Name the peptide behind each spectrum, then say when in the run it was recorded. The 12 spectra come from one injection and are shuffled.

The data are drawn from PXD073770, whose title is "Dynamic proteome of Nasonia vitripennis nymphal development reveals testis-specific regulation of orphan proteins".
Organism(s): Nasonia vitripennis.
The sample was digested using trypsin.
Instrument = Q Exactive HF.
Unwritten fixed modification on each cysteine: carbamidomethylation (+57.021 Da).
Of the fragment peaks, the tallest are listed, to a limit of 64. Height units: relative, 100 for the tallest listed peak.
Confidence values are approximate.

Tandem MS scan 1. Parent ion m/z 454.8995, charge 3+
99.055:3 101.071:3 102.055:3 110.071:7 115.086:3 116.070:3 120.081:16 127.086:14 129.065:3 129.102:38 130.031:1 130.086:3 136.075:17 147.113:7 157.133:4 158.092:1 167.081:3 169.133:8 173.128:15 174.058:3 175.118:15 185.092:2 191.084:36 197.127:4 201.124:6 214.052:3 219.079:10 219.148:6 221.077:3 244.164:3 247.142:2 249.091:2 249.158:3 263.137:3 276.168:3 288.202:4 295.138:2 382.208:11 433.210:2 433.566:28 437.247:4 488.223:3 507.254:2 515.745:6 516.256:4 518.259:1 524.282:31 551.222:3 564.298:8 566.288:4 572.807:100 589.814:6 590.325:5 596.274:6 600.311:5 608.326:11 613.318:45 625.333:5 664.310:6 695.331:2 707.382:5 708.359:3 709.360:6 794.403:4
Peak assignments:
ion	m/z
imm. E	102.055
imm. Y	136.075
y1-NH3	158.092
y1	175.118
a2	191.084
b2	219.079
int(YV)	263.137
y9+++	382.208
prec-CH4SO+++	433.566
y3	437.247
y8++	524.282
y9-NH3++	564.298
y4	566.288
y9++	572.807
y10++	608.326
y5	695.331
y6	794.403
Peptide: M(ox)APPRVEEYVR
ID confidence: high
RT: 32.9 min

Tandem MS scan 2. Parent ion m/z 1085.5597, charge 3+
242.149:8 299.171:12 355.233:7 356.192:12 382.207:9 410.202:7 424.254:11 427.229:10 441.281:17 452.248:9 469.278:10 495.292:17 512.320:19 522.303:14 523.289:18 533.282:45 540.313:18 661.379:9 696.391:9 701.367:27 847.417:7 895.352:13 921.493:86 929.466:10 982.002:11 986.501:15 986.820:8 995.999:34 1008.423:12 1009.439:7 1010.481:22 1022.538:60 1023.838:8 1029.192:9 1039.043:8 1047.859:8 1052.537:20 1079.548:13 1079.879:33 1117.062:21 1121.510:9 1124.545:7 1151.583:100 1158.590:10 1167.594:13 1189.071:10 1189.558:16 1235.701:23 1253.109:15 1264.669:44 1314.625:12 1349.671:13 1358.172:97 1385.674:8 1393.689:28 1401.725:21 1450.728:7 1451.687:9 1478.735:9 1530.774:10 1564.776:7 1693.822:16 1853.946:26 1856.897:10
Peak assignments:
ion	m/z
int(GLA)	242.149
b3	299.171
b4	356.192
a5	441.281
b5-NH3	452.248
b5	469.278
b10-H2O++	495.292
a6	512.320
b6-H2O	522.303
b6-NH3	523.289
y4	533.282
b6	540.313
y5	661.379
int(PIKELD)	696.391
y11++	701.367
y13++	847.417
y7	921.493
b17++	995.999
y15++	1010.481
y8	1022.538
y26+++	1047.859
b18++	1052.537
prec-H2O+++	1079.548
prec-NH3+++	1079.879
b19++	1117.062
y17++	1124.545
y9	1151.583
b20-H2O++	1158.590
b20++	1167.594
y18++	1189.071
b12	1235.701
y19++	1253.109
y10	1264.669
y21-NH3++	1349.671
y21++	1358.172
y22++	1393.689
y11	1401.725
y24++	1478.735
y12	1530.774
y13	1693.822
b16	1853.946
y14	1856.897
Peptide: LGQGLAPIKELDYYYEHIETPYKPNFR
ID confidence: high
RT: 79.7 min

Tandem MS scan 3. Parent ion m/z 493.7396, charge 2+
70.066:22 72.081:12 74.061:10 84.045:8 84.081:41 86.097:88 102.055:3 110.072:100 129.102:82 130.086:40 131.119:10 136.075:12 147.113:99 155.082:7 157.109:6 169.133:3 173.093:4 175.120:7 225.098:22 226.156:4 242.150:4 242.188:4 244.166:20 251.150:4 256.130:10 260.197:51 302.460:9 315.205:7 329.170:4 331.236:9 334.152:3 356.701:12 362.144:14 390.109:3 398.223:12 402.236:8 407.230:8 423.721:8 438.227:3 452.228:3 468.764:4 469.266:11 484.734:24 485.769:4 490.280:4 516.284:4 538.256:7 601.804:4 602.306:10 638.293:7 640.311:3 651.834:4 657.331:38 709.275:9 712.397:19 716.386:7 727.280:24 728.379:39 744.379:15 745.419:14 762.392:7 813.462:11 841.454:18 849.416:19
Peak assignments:
ion	m/z
imm. K-NH3	84.081
imm. L/I	86.097
imm. H	110.072
y1-H2O	129.102
y1-NH3	130.086
y1	147.113
b2	225.098
y2-H2O	242.188
y2	260.197
int(NCD)	390.109
b4	452.228
prec-H2O++	484.734
b6-H2O	709.275
b6	727.280
y6-H2O	744.379
y6	762.392
y7	849.416
Peptide: HSLNCDIK
ID confidence: high
RT: 14.1 min

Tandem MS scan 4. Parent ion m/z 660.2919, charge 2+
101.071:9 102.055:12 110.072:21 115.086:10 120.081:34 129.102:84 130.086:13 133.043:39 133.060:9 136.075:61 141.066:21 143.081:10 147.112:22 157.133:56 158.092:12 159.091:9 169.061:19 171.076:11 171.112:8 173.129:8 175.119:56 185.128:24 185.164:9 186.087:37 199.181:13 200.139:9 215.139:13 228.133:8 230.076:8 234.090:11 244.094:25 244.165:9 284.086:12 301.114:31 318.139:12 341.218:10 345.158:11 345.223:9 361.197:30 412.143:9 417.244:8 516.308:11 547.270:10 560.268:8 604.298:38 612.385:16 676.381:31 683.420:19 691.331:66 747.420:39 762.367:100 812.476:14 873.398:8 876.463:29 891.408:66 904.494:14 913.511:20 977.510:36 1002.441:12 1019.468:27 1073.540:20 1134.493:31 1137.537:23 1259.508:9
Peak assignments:
ion	m/z
imm. Q	101.071
imm. E	102.055
a2	158.092
imm. W	159.091
b2-NH3	169.061
y1	175.119
b2	186.087
b3-NH3	284.086
b3	301.114
y2	361.197
b4-NH3	412.143
y4	604.298
y5	691.331
y6	762.367
y7-H2O	873.398
y7	891.408
y8-NH3	1002.441
y8	1019.468
y9	1134.493
Peptide: ANDQEASGWWR
ID confidence: high
RT: 51.7 min

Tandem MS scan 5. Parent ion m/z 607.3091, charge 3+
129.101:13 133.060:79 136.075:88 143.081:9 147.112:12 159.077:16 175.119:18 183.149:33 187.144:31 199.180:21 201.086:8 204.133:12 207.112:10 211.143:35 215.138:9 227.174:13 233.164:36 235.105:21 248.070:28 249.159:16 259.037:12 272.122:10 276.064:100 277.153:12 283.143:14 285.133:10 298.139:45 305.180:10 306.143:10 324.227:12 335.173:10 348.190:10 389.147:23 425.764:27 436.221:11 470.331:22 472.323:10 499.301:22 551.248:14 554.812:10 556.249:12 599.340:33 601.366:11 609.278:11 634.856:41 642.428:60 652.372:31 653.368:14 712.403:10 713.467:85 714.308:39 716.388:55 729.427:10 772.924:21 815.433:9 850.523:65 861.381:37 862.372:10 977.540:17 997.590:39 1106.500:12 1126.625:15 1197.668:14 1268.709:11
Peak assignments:
ion	m/z
imm. Y	136.075
int(AA)	143.081
y1	175.119
int(AE)	201.086
int(YA-CO)	207.112
int(YA)	235.105
a2	248.070
int(LY-CO)	249.159
int(AAE)	272.122
b2	276.064
int(LY)	277.153
int(FH)	285.133
int(YAA)	306.143
int(LYA)	348.190
b3	389.147
y8++	425.764
y4	472.323
y9++	499.301
y10-H2O++	554.812
y11++	599.340
y12++	634.856
y6	642.428
y7	713.467
y13++	716.388
y14++	772.924
y8	850.523
y9	997.590
y10	1126.625
y11	1197.668
y12	1268.709
Peptide: DCLYAAEFHAGLLALR
ID confidence: high
Probable second peptide in the scan: ILEAIDSGYFYDTMGK/3 at m/z 608.29, with y1 147.112, y2 204.133, b2 227.174, y3 335.173, y4 436.221, y5 551.248, y6 714.308, y7 861.381
RT: 80.9 min

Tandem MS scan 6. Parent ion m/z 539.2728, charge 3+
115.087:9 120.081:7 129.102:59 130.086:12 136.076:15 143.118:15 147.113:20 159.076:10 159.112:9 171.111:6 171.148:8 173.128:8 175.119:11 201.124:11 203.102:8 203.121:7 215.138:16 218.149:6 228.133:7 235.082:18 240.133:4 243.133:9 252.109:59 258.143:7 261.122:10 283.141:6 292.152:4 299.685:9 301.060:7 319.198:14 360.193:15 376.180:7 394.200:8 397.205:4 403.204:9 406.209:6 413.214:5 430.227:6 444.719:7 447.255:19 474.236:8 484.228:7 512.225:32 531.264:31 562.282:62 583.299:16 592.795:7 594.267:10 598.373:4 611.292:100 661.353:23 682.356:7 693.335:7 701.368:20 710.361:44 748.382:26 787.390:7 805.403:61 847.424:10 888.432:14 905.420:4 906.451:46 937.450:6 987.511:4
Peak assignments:
ion	m/z
y1-H2O	129.102
y1-NH3	130.086
imm. Y	136.076
y1	147.113
int(TG)	159.076
y2-NH3	201.124
y2	218.149
b2-NH3	235.082
int(VTG-H2O)	240.133
b2	252.109
int(VTG)	258.143
int(PY)	261.122
y3	319.198
int(PYV)	360.193
y8-H2O++	394.200
b7-H2O++	397.205
y8++	403.204
b7++	406.209
y4-NH3	430.227
y9-H2O++	444.719
y4	447.255
a4	484.228
b4	512.225
y5	562.282
a5	583.299
b5-NH3	594.267
b5	611.292
y6	661.353
b6-NH3	693.335
b6	710.361
y7	748.382
y8-H2O	787.390
y8	805.403
y9-H2O	888.432
y9	906.451
b9-H2O	937.450
y10-H2O	987.511
Peptide: NHPYVVTGSVDQTAK
ID confidence: high
Probable second peptide in the scan: GIGM(ox)GLGAGGNR/2 at m/z 538.27, with b2 171.111, y1 175.119, b3 228.133, y6 531.264, y8 701.368, y10 905.420
RT: 26.6 min

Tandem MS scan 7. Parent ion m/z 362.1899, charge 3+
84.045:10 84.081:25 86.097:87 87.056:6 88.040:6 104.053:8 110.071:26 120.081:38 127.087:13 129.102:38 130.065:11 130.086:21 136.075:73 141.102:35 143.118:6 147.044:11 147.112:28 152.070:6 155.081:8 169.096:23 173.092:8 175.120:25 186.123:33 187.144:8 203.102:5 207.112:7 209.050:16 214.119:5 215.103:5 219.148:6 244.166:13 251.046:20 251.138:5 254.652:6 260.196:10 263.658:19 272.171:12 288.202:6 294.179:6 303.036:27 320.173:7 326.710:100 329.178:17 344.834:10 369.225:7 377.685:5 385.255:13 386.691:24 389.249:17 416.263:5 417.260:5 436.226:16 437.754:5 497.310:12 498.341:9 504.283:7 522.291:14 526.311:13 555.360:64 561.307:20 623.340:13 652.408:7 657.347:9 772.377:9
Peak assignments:
ion	m/z
imm. L/I	86.097
a1	87.056
imm. D	88.040
imm. M	104.053
imm. H	110.071
y1	175.120
a2	186.123
b2	214.119
y4-H2O++	254.652
y4++	263.658
y2	288.202
y5-H2O++	320.173
y5++	329.178
y6-H2O++	377.685
y6++	386.691
y3	389.249
y7++	436.226
y4	526.311
y5	657.347
y6	772.377
Peptide: NVVDMHTLR
ID confidence: high
RT: 32.8 min

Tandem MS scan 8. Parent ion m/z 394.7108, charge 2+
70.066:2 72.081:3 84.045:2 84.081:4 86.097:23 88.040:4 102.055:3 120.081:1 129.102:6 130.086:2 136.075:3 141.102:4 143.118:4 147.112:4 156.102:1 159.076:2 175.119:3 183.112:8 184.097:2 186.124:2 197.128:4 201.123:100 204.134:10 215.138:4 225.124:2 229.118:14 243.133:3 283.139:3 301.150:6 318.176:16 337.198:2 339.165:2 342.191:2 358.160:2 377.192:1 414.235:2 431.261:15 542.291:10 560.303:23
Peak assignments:
ion	m/z
imm. E-H2O	84.045
imm. K-NH3	84.081
imm. L/I	86.097
a1	88.040
imm. E	102.055
y1-H2O	129.102
y1-NH3	130.086
y1	147.112
y2-H2O	186.124
a2	201.123
y2	204.134
int(LE-CO)	215.138
int(LE-H2O)	225.124
b2	229.118
int(LE)	243.133
y3-NH3	301.150
y3	318.176
y6++	337.198
b3	358.160
y4-NH3	414.235
y4	431.261
y5-H2O	542.291
y5	560.303
Peptide: DLEINGK
ID confidence: high
RT: 28.3 min

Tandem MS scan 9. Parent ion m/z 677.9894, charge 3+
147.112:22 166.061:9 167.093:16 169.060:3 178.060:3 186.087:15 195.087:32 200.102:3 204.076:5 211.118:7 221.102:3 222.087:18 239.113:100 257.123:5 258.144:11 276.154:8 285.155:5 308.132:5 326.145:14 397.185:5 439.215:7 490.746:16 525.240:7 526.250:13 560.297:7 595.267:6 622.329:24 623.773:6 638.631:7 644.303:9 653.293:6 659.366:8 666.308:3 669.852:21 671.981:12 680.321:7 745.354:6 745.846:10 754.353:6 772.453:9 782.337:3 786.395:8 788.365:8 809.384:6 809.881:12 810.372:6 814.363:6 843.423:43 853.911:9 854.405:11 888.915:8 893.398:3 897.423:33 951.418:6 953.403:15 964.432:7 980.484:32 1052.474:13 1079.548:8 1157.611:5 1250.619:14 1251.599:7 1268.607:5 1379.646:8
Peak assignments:
ion	m/z
y1	147.112
int(HG-CO)	167.093
int(HG)	195.087
int(AQ)	200.102
a2	211.118
b2-H2O	221.102
b2	239.113
int(QQ)	257.123
y2-H2O	258.144
y2	276.154
b3-H2O	308.132
b3	326.145
b4	397.185
y3	439.215
y8++	490.746
b5	525.240
y4	526.250
b11++	595.267
b12++	623.773
y17+++	644.303
b6	653.293
prec-H2O+++	671.981
b13++	680.321
b14-NH3++	745.354
y13-NH3++	745.846
y13++	754.353
b7	782.337
y6	786.395
b15-H2O++	788.365
y14-H2O++	809.384
y14-NH3++	809.881
y7	843.423
y15++	853.911
y15++ iso1	854.405
y16-NH3++	888.915
y16++	897.423
b9	953.403
y8	980.484
b10	1052.474
y9	1079.548
y11	1250.619
y12	1379.646
Peptide: THSAQQEGNVHGLFSYEK
ID confidence: high
RT: 33.9 min

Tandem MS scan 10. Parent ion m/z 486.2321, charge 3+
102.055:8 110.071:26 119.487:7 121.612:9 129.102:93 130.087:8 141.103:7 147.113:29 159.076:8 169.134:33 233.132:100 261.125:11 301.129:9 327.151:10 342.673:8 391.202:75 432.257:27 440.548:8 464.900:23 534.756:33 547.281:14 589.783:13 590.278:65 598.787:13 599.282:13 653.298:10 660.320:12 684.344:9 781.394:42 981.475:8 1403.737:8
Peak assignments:
ion	m/z
imm. E	102.055
imm. H	110.071
y1-H2O	129.102
y1-NH3	130.087
y1	147.113
int(SA)	159.076
a2	233.132
b2	261.125
y5++	342.673
y6++	391.202
y3	432.257
prec-CH4SO+++	464.900
y9++	534.756
y4	547.281
y10-H2O++	589.783
y10-NH3++	590.278
y10++	598.787
y5	684.344
y6	781.394
y8	981.475
Peptide: M(ox)IQSAEPHDERK
ID confidence: high
RT: 8.1 min

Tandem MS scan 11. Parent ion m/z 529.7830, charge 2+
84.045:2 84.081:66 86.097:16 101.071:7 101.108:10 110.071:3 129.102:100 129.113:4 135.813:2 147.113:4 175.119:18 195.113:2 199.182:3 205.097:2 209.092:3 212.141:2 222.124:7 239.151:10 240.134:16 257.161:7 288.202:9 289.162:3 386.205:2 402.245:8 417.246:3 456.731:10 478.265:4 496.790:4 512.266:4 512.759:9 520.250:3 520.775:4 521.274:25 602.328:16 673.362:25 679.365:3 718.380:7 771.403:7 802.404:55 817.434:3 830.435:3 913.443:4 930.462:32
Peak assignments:
ion	m/z
imm. E-H2O	84.045
imm. K-NH3	84.081
imm. L/I	86.097
imm. Q	101.071
a1	101.108
imm. R	129.113
y1	175.119
b2-H2O	239.151
b2-NH3	240.134
b2	257.161
y2	289.162
b3	386.205
y3	402.245
y8-H2O++	456.731
prec-H2O++	520.775
prec-NH3++	521.274
y5	602.328
y6	673.362
y7	802.404
y8-NH3	913.443
y8	930.462
Peptide: KQEAAEINR
ID confidence: high
RT: 9.2 min

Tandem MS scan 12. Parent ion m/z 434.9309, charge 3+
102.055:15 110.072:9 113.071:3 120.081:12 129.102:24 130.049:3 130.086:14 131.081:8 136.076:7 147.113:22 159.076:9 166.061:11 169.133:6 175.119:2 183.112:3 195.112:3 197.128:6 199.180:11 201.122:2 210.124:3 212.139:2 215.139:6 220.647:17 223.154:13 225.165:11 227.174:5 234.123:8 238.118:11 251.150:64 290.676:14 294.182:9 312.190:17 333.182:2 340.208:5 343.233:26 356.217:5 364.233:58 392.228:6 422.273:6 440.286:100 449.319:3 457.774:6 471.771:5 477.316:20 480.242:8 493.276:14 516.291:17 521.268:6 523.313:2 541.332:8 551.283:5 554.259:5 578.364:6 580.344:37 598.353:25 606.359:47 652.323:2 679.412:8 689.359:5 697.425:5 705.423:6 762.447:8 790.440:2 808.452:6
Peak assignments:
ion	m/z
imm. E	102.055
imm. H	110.072
y1-H2O	129.102
y1-NH3	130.086
int(GT-CO)	131.081
y1	147.113
int(GT)	159.076
int(PV-CO)	169.133
int(PP)	195.112
int(PV)	197.128
int(II-CO)	199.180
y4++	220.647
a2	223.154
int(II)	227.174
b2	251.150
y6-H2O++	290.676
int(PPV)	294.182
y7-H2O++	340.208
y3	343.233
int(IIE)	356.217
b3	364.233
y4-H2O	422.273
y4	440.286
a4	449.319
b9-H2O++	471.771
b4	477.316
int(HIIE)	493.276
y5	541.332
a5	578.364
y6-H2O	580.344
y6	598.353
b5	606.359
y7-H2O	679.412
y7	697.425
b6	705.423
b7	762.447
y8-H2O	808.452
Peptide: LHIIEVGTPPVK
ID confidence: high
RT: 49.6 min